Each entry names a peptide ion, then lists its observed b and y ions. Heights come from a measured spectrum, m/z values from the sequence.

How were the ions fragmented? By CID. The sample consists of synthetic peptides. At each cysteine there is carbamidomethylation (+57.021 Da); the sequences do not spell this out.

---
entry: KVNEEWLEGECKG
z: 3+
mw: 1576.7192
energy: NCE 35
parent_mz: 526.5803
data:
  204.134: 52  # y2
  228.171: 14  # b2
  236.132: 1  # b4++
  247.107: 8  # y4++
  275.618: 79  # y5++
  300.653: 15  # b5++
  340.139: 190  # y6++
  342.214: 19  # b3
  364.165: 130  # y3
  393.693: 173  # b6++
  396.681: 158  # y7++
  450.235: 453  # b7++
  471.256: 122  # b4
  489.721: 118  # y8++
  493.208: 141  # y4
  514.756: 584  # b8++
  543.267: 104  # b9++
  550.229: 1000  # y5
  554.242: 37  # y9++
  600.299: 114  # b5
  607.788: 88  # b10++
  618.764: 21  # y10++
  675.785: 10  # y11++
  679.272: 809  # y6
  687.803: 78  # b11++
  725.319: 20  # y12++
  751.851: 503  # b12++
  786.378: 478  # b6
  792.356: 71  # y7
  899.462: 325  # b7
  978.435: 8  # y8
  1028.505: 54  # b8
  1085.526: 5  # b9
  1107.478: 1  # y9
  1214.569: 3  # b10
  1236.520: 1  # y10
  1374.599: 3  # b11

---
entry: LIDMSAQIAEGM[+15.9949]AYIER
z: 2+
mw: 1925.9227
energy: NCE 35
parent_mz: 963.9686
data:
  304.162: 62  # y2
  342.202: 31  # b3
  417.246: 198  # y3
  473.243: 17  # b4
  528.245: 4  # y9++
  560.275: 25  # b5
  580.309: 197  # y4
  631.312: 48  # b6
  648.816: 13  # y11++
  651.346: 201  # y5
  684.335: 7  # y12++
  727.851: 7  # y13++
  759.371: 170  # b7
  793.371: 33  # y14++
  798.381: 98  # y6
  850.885: 21  # y15++
  855.403: 644  # y7
  872.455: 342  # b8
  907.427: 8  # y16++
  943.492: 155  # b9
  984.445: 377  # y8
  1055.483: 1000  # y9
  1072.534: 185  # b10
  1129.556: 40  # b11
  1168.567: 309  # y10
  1276.591: 82  # b12
  1296.625: 174  # y11
  1347.628: 105  # b13
  1367.662: 92  # y12
  1454.694: 79  # y13
  1510.692: 146  # b14
  1585.735: 12  # y14
  1623.776: 84  # b15
  1700.762: 14  # y15
  1752.818: 33  # b16

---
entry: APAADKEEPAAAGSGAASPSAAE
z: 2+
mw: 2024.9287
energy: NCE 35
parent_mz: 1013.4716
data:
  311.171: 14  # b4
  377.167: 13  # y4
  426.198: 65  # b5
  474.219: 699  # y5
  526.256: 4  # b11++
  554.293: 72  # b6
  561.251: 363  # y6
  632.289: 79  # y7
  662.312: 6  # b15++
  683.336: 107  # b7
  703.326: 49  # y8
  733.350: 9  # b17++
  760.347: 150  # y9
  776.866: 59  # b18++
  812.378: 1000  # b8
  825.392: 30  # b19++
  847.379: 113  # y10
  868.908: 66  # b20++
  893.908: 59  # y20++
  904.401: 792  # y11
  904.427: 792  # b21++
  909.431: 59  # b9
  929.427: 22  # y21++
  939.945: 548  # b22++
  975.438: 404  # y12
  977.953: 54  # y22++
  980.468: 364  # b10
  1046.475: 159  # y13
  1051.505: 591  # b11
  1117.512: 23  # y14
  1122.543: 792  # b12
  1179.564: 179  # b13
  1214.565: 926  # y15
  1266.596: 248  # b14
  1323.618: 102  # b15
  1343.607: 83  # y16
  1394.655: 328  # b16
  1465.692: 609  # b17
  1472.650: 33  # y17
  1552.724: 920  # b18
  1600.745: 109  # y18
  1715.772: 30  # y19
  1736.809: 3  # b20
  1786.809: 17  # y20
  1857.846: 22  # y21

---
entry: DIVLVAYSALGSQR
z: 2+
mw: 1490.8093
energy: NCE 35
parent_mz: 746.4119
data:
  229.118: 22  # b2
  303.178: 67  # y2
  328.187: 80  # b3
  390.210: 417  # y3
  441.227: 117  # y8++
  441.271: 117  # b4
  447.231: 1000  # y4
  526.280: 7  # y10++
  540.339: 179  # b5
  560.315: 313  # y5
  582.822: 26  # y11++
  611.376: 311  # b6
  631.352: 296  # y6
  632.356: 104  # y12++
  688.898: 93  # y13++
  718.384: 566  # y7
  774.440: 203  # b7
  861.472: 236  # b8
  881.448: 312  # y8
  932.509: 201  # b9
  952.485: 334  # y9
  1045.593: 820  # b10
  1051.553: 115  # y10
  1102.614: 406  # b11
  1164.637: 41  # y11
  1189.646: 79  # b12
  1263.706: 13  # y12
  1317.705: 35  # b13

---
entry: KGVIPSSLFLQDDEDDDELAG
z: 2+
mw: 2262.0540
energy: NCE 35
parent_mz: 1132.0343
data:
  389.203: 19  # y4
  398.276: 393  # b4
  495.329: 11  # b5
  504.230: 29  # y5
  582.361: 86  # b6
  585.848: 21  # b11++
  619.257: 28  # y6
  643.361: 22  # b12++
  669.393: 61  # b7
  700.875: 36  # b13++
  734.284: 20  # y7
  765.396: 29  # b14++
  782.477: 295  # b8
  822.909: 34  # b15++
  863.326: 46  # y8
  880.423: 44  # b16++
  929.545: 583  # b9
  937.936: 180  # b17++
  978.353: 51  # y9
  1002.458: 751  # b18++
  1042.630: 597  # b10
  1059.000: 1000  # b19++
  1093.380: 138  # y10
  1094.518: 955  # b20++
  1170.688: 494  # b11
  1221.439: 210  # y11
  1285.715: 182  # b12
  1334.523: 237  # y12
  1400.742: 103  # b13
  1481.591: 141  # y13
  1529.785: 111  # b14
  1594.676: 29  # y14
  1644.812: 60  # b15
  1681.708: 27  # y15
  1759.839: 44  # b16
  1768.740: 6  # y16
  1865.792: 428  # y17
  1874.865: 54  # b17
  1978.876: 39  # y18

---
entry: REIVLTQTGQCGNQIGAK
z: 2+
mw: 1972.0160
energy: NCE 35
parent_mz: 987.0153
data:
  275.171: 10  # y3
  286.151: 53  # b2
  388.255: 159  # y4
  399.235: 106  # b3
  488.237: 10  # y9++
  498.303: 380  # b4
  516.314: 84  # y5
  516.748: 84  # y10++
  563.814: 45  # b10++
  567.272: 30  # y11++
  611.388: 740  # b5
  630.357: 96  # y6
  631.301: 19  # y12++
  643.830: 44  # b11++
  672.340: 24  # b12++
  681.825: 65  # y13++
  687.378: 184  # y7
  712.435: 509  # b6
  729.362: 144  # b13++
  738.367: 66  # y14++
  793.391: 339  # b14++
  840.494: 824  # b7
  844.443: 37  # y16++
  847.409: 439  # y8
  849.933: 97  # b15++
  878.444: 200  # b16++
  913.963: 298  # b17++
  941.541: 1000  # b8
  975.468: 82  # y9
  998.563: 129  # b9
  1032.489: 296  # y10
  1126.621: 712  # b10
  1133.537: 413  # y11
  1261.595: 136  # y12
  1286.652: 238  # b11
  1343.674: 175  # b12
  1362.643: 357  # y13
  1457.717: 378  # b13
  1475.727: 349  # y14
  1574.796: 90  # y15
  1585.775: 432  # b14
  1687.880: 52  # y16
  1698.859: 764  # b15
  1755.881: 135  # b16
  1816.922: 48  # y17
  1826.918: 156  # b17

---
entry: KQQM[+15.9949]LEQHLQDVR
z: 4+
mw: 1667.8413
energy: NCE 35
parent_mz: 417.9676
data:
  129.084: 59  # b2++
  175.119: 62  # y1
  193.113: 8  # b3++
  195.111: 17  # y3++
  256.477: 4  # y6+++
  257.161: 63  # b2
  259.140: 27  # y4++
  266.631: 203  # b4++
  274.187: 290  # y2
  299.163: 33  # y7+++
  315.682: 47  # y5++
  323.173: 137  # b5++
  342.177: 34  # y8+++
  347.171: 52  # b8+++
  384.212: 31  # y6++
  384.866: 230  # b9+++
  385.219: 230  # b3
  387.694: 246  # b6++
  389.214: 105  # y3
  427.552: 28  # b10+++
  428.884: 280  # y10+++
  448.241: 444  # y7++
  465.894: 140  # b11+++
  471.570: 156  # y11+++
  498.917: 29  # b12+++
  512.762: 1000  # y8++
  514.256: 236  # y12+++
  517.273: 74  # y4
  520.253: 53  # b8++
  532.255: 312  # b4
  569.304: 627  # y9++
  576.795: 43  # b9++
  630.357: 24  # y5
  642.822: 26  # y10++
  645.339: 59  # b5
  698.338: 9  # b11++
  767.416: 8  # y6
  774.381: 5  # b6
  895.474: 1  # y7
  902.440: 1  # b7

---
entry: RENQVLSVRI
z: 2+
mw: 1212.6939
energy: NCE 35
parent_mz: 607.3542
data:
  286.151: 109  # b2
  288.203: 63  # y2
  314.164: 9  # b5++
  370.706: 66  # b6++
  387.271: 83  # y3
  400.194: 72  # b3
  414.222: 19  # b7++
  464.782: 7  # y8++
  474.303: 117  # y4
  528.253: 494  # b4
  529.304: 79  # y9++
  541.807: 1000  # b9++
  587.388: 158  # y5
  627.321: 287  # b5
  686.456: 141  # y6
  740.405: 587  # b6
  814.515: 82  # y7
  827.437: 359  # b7
  926.505: 496  # b8
  928.557: 254  # y8
  1057.600: 170  # y9
  1082.607: 7  # b9

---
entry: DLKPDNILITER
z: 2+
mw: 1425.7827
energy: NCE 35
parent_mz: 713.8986
data:
  229.118: 1  # b2
  304.162: 4  # y2
  342.172: 1  # b6++
  357.213: 14  # b3
  405.209: 33  # y3
  454.266: 5  # b4
  455.256: 1  # b8++
  518.293: 22  # y4
  535.796: 22  # y9++
  569.293: 27  # b5
  599.843: 294  # y10++
  631.377: 41  # y5
  656.385: 355  # y11++
  683.336: 6  # b6
  744.461: 14  # y6
  796.420: 13  # b7
  858.504: 61  # y7
  909.504: 7  # b8
  973.531: 17  # y8
  1022.588: 21  # b9
  1070.584: 1000  # y9
  1123.636: 4  # b10
  1198.679: 10  # y10
  1252.678: 11  # b11